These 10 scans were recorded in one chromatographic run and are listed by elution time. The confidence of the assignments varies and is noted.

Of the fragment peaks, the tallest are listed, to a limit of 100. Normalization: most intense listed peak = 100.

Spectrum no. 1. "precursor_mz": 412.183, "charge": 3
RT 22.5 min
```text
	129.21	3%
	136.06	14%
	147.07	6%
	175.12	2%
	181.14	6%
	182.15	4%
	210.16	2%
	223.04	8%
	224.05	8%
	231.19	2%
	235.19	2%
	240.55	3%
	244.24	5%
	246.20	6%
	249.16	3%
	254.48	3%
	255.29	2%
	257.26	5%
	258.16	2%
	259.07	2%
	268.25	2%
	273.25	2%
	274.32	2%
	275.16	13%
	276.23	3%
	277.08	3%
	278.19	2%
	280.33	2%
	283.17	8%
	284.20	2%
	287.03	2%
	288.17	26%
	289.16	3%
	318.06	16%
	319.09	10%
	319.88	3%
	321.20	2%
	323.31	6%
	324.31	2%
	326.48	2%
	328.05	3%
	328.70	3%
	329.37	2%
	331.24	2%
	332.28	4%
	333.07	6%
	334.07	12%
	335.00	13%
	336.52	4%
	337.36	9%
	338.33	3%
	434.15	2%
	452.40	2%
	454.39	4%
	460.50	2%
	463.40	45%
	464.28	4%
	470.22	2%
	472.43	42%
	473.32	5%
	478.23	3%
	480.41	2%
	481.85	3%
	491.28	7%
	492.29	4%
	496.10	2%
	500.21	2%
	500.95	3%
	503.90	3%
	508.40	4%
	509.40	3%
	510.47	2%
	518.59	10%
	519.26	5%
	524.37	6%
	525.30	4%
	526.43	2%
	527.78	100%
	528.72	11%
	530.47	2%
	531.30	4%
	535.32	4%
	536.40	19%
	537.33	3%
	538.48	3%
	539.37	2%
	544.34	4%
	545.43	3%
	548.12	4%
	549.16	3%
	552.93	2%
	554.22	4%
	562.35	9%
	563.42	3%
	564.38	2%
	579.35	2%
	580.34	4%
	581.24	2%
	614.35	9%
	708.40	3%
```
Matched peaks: immonium Y = 136.06, y3 = 275.16, b5 2+ = 337.36, y9-H2O 2+ = 463.40, y9 2+ = 472.43, y5 = 491.28, y6 = 562.35, y6 isotope = 563.42
Putative peptide: YQEDHASEGAK
P(correct): 30%
Observed mass: 1233.527 Da

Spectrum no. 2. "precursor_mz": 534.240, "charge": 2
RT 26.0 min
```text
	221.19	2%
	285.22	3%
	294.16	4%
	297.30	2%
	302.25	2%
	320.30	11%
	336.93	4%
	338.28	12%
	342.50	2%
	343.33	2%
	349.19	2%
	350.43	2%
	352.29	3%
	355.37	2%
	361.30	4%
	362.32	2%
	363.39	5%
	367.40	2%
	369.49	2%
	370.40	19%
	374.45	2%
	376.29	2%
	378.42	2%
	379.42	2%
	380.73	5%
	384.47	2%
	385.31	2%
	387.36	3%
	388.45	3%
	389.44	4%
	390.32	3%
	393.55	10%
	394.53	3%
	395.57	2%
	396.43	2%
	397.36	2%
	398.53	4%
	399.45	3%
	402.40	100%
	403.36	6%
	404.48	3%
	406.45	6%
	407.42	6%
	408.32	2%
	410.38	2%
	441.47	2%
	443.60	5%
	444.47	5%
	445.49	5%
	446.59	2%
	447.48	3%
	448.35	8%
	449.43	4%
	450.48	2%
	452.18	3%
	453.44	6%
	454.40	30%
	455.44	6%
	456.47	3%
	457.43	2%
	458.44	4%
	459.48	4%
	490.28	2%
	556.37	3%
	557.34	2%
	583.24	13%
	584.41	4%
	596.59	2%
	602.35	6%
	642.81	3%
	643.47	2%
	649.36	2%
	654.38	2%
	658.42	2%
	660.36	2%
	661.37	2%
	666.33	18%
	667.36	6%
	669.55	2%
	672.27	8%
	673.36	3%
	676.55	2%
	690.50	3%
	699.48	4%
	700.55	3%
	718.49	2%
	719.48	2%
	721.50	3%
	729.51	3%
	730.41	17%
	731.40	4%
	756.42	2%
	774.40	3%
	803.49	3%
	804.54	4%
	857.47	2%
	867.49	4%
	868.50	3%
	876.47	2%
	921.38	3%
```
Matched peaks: y2 = 294.16, b3-H2O = 320.30, b3 = 338.28, b5 = 556.37, y5 = 583.24, y5 isotope = 584.41, b6 = 643.47, y6 = 730.41, y6 isotope = 731.40, b7 = 774.40, y7 = 867.49, y7 isotope = 868.50, b8 = 921.38
Putative peptide: SLHM[+15.9949]ASMM[+15.9949]K
P(correct): 75%
Observed mass: 1066.465 Da

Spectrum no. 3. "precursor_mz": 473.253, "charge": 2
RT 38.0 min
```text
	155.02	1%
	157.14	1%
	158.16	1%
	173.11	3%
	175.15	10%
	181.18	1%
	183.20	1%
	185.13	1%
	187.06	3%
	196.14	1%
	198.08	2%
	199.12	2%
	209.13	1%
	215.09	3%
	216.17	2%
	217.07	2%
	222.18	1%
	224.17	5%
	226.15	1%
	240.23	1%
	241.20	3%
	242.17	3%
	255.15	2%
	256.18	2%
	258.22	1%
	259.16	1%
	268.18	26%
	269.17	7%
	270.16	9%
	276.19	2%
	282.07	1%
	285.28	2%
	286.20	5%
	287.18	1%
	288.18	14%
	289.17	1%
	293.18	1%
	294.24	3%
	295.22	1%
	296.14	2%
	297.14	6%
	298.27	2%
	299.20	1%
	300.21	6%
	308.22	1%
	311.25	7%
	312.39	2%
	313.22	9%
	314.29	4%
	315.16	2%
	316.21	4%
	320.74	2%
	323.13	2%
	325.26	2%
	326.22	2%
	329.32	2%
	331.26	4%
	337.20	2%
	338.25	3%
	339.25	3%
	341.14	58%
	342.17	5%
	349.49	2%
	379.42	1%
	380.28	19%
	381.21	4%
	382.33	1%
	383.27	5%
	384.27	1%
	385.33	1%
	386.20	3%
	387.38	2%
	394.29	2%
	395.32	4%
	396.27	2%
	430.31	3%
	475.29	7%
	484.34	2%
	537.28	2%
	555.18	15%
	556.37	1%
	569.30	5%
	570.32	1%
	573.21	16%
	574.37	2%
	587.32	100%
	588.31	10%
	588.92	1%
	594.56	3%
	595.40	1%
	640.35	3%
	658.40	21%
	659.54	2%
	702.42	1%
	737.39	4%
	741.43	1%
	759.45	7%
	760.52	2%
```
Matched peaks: -
Putative peptide: unknown
Observed mass: 944.491 Da

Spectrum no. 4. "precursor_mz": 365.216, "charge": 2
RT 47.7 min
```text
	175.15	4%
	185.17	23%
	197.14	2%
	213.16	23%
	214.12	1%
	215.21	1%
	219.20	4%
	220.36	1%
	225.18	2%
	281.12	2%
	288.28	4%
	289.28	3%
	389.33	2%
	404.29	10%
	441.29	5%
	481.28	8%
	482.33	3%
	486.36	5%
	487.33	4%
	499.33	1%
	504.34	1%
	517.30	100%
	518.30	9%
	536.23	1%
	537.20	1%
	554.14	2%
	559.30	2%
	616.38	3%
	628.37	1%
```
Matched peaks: y1 = 175.15, a2 = 185.17, b2 = 213.16, y4 = 404.29, b4 = 441.29, b5-NH3 = 481.28, b5-NH3 isotope = 482.33, y5 = 517.30, y5 isotope = 518.30, y6 = 616.38
Putative peptide: LVIDGGR
P(correct): 95%
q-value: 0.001
From protein: Antigen 43 (flu, P39180)
Residues: 627-633
Observed mass: 728.417 Da

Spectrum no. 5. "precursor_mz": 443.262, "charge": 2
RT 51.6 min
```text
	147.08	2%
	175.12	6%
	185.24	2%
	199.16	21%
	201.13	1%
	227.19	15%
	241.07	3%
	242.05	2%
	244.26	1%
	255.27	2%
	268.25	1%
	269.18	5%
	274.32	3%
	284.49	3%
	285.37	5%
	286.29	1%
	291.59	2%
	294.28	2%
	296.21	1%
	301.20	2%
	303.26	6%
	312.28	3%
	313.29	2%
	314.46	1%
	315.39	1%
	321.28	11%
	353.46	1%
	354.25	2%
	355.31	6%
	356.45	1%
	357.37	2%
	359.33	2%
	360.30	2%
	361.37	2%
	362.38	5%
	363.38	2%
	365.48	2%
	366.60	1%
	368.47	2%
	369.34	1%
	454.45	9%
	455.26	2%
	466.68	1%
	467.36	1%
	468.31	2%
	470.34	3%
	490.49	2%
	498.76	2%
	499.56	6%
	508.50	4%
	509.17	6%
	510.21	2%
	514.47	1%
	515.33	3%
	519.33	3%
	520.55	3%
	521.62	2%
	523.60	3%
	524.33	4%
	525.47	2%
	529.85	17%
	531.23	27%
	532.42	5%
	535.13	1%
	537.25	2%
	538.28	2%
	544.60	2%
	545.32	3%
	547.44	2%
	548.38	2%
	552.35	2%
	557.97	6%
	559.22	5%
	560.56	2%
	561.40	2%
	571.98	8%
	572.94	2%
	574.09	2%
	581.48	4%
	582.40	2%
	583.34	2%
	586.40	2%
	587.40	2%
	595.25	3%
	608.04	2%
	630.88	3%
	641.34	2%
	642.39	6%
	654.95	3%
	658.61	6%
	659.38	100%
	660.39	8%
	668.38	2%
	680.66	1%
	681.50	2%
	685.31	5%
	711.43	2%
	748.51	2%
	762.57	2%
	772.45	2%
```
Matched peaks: y1 = 175.12, a2 = 199.16, b2 = 227.19, y2 = 303.26, y5-H2O 2+ = 321.28, b3 = 355.31, b3 isotope = 356.45, b4 = 470.34, y4 = 531.23, y4 isotope = 532.42, b5 = 583.34, y5-NH3 = 642.39, y5 = 659.38, y5 isotope = 660.39, y6 = 772.45
Putative peptide: LIQDIQR
P(correct): 90%
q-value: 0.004
Observed mass: 884.509 Da

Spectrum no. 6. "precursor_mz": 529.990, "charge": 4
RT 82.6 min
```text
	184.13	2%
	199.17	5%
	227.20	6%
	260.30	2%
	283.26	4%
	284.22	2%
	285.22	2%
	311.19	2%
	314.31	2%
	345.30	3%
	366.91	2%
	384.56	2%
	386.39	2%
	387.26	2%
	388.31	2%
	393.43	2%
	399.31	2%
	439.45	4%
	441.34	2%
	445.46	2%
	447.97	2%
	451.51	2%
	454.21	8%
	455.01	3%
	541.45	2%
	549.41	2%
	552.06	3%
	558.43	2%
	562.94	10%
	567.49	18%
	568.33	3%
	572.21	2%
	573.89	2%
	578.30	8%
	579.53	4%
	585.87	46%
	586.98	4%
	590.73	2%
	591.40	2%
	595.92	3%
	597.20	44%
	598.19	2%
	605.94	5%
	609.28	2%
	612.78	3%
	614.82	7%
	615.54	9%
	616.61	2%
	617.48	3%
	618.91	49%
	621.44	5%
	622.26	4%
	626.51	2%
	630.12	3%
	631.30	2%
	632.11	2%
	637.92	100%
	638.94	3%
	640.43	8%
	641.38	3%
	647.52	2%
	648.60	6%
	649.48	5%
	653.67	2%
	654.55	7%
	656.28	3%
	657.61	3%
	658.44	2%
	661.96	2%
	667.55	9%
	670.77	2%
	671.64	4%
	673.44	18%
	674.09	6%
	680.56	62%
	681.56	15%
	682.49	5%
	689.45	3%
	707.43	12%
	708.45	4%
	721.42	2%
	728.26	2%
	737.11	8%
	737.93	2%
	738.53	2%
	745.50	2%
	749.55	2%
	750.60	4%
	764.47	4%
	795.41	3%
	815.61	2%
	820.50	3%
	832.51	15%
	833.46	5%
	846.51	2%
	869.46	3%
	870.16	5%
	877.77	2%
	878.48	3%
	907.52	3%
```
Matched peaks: -
Putative peptide: not identified
Observed mass: 2115.931 Da

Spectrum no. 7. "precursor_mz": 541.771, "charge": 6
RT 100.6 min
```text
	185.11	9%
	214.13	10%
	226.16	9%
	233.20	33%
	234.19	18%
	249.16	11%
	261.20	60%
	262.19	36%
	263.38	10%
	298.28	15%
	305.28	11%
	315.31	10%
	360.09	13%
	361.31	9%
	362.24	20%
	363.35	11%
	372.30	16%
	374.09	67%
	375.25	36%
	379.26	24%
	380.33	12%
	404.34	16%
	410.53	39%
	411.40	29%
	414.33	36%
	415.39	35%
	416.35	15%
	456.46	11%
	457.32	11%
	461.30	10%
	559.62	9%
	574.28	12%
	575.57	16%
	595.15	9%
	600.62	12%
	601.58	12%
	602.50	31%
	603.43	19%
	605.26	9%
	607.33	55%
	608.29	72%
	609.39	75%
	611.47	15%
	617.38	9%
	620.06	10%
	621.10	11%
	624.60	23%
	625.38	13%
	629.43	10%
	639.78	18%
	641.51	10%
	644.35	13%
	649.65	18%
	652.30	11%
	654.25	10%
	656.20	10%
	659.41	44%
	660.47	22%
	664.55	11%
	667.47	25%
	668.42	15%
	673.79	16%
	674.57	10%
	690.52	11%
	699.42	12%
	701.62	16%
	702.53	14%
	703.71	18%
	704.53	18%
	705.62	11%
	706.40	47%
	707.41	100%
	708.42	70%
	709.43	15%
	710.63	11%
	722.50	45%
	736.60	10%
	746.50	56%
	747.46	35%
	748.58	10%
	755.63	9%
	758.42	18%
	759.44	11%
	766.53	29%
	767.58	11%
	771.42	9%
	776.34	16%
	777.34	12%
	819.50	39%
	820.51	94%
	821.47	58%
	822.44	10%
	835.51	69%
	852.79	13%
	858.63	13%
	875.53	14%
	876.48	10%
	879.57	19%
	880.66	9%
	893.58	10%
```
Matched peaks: -
Putative peptide: no reliable match
Observed mass: 3244.582 Da

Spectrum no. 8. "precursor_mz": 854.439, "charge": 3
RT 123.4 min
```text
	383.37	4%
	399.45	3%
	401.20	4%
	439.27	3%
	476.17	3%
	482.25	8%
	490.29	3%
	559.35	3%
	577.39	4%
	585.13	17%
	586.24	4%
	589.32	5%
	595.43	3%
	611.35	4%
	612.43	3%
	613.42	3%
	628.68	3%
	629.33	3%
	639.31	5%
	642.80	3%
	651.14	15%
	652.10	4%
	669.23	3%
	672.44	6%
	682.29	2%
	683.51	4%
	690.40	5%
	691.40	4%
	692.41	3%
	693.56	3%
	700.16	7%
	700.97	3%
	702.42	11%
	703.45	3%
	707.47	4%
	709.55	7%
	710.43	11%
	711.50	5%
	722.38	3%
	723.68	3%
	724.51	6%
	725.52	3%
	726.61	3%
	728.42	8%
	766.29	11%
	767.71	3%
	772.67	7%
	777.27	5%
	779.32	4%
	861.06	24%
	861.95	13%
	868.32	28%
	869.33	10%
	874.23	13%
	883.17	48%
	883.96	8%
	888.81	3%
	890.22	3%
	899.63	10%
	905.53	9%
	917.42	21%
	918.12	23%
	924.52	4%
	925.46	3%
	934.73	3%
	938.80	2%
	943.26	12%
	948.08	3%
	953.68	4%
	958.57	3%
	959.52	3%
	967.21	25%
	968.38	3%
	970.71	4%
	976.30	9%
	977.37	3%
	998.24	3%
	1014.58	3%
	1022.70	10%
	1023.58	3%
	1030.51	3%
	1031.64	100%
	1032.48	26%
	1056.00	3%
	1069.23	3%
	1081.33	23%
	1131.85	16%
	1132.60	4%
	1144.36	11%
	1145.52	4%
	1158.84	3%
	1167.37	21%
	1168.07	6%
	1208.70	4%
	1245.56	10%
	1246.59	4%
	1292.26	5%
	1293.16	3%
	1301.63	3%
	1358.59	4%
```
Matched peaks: -
Putative peptide: unknown
Observed mass: 2560.295 Da

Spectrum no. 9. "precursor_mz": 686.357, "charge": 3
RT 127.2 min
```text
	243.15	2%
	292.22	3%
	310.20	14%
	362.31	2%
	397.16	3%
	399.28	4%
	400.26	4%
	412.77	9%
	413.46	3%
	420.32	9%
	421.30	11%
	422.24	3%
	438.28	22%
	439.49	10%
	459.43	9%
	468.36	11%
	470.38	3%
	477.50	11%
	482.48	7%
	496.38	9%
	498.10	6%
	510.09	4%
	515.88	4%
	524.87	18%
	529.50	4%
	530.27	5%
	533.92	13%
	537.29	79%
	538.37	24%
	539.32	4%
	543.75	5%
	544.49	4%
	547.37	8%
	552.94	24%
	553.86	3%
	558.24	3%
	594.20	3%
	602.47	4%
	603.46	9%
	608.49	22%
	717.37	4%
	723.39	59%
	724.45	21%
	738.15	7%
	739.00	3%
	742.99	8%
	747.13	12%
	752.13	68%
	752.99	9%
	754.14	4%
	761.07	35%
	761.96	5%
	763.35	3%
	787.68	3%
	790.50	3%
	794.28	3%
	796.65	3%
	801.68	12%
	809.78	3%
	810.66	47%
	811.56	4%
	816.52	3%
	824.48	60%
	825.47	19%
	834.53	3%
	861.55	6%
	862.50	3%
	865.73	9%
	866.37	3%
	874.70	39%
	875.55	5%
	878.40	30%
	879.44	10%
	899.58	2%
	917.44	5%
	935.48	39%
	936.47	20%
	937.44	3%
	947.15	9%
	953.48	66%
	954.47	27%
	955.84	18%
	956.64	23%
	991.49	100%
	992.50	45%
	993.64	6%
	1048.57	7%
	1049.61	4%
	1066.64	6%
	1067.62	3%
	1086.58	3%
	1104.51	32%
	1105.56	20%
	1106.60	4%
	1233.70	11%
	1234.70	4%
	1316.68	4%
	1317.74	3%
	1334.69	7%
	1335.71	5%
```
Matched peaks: -
Putative peptide: not identified
Observed mass: 2056.049 Da

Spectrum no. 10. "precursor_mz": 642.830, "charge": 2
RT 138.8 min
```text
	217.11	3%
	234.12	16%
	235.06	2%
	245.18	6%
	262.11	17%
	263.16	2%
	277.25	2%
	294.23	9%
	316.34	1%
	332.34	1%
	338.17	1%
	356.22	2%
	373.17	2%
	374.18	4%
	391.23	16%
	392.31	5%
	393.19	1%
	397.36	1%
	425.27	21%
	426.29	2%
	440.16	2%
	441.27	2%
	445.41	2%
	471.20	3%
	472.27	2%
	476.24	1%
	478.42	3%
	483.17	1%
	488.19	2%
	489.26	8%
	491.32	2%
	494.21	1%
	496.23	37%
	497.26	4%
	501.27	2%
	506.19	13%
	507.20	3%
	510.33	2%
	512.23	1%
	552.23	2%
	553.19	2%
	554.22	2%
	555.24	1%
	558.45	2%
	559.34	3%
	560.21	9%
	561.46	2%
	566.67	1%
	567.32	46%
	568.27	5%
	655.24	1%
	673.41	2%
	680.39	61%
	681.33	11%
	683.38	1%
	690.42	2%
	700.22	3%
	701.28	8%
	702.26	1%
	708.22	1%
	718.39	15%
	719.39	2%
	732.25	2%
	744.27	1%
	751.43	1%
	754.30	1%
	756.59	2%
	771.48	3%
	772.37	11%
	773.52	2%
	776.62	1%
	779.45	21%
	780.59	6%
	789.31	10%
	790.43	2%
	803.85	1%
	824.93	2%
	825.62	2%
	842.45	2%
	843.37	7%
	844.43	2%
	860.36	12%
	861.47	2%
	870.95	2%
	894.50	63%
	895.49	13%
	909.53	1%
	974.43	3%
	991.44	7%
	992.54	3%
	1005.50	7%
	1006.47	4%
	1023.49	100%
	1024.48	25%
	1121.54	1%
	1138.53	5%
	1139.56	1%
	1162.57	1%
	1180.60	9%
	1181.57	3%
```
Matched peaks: -
Putative peptide: not identified
Observed mass: 1283.645 Da

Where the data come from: Sample details: organism: Bdellovibrio bacteriovorus; material: cells; extract: sucrose gradient top fraction (soluble cytosolic proteins); method: LTQ Orbitrap Velos, CID, 120 min stepped gradient. Protein digestion was performed with trypsin. Fragmented by CID. Fragments were measured at unit resolution, so match them within 0.5 m/z.